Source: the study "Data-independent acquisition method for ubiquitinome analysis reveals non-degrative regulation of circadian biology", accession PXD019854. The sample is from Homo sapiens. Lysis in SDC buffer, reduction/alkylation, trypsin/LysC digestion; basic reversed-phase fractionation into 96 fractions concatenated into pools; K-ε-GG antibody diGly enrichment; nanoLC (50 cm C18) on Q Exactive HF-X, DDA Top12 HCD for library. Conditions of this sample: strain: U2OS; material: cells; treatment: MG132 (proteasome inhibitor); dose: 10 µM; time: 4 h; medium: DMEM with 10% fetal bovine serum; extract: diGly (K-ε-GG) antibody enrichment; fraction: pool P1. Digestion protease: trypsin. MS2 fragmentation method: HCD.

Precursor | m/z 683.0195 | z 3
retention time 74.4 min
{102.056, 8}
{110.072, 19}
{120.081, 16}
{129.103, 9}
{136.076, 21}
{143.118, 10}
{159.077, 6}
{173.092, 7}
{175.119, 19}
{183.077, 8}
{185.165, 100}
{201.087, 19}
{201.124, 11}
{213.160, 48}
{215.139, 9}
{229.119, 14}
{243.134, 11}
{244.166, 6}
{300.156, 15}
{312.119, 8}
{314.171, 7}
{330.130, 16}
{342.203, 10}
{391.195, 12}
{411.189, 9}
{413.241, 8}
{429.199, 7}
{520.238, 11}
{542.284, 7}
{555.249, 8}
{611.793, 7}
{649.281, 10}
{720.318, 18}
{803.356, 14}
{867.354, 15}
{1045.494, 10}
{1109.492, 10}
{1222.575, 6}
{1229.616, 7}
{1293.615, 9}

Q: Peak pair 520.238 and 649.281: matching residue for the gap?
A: A residue mass of 129.043, that of glutamate (E), matches the observed gap of 129.043.

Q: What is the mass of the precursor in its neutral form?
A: 2046.037 Da, calculated as (m/z − 1.00728) × 3.

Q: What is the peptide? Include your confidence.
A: VLEAEVLALK[+114.0429]M[+15.9949]AEESER
Probability: 0.99

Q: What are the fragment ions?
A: 175.12 [y1], 391.20 [y3], 520.24 [y4], 649.28 [y5], 720.32 [y6], 867.35 [y7], 1109.49 [y8], 555.25 [y8++], 1222.58 [y9], 611.79 [y9++], 1293.62 [y10], 213.16 [b2], 342.20 [b3], 413.24 [b4], 542.28 [b5], 803.36 [y7-CH4SO], 1045.49 [y8-CH4SO], 1229.62 [y10-CH4SO], 185.17 [a2], 173.09 [internal-EA-CO], 183.08 [internal-EA-H2O], 201.09 [internal-EA], 201.12 [internal-EV-CO], 215.14 [internal-LE-CO], 229.12 [internal-EV], 243.13 [internal-LE], 300.16 [internal-AEV], 312.12 [internal-EAE-H2O], 314.17 [internal-LEA], 330.13 [internal-EAE], 429.20 [internal-EAEV], 102.06 [immonium E]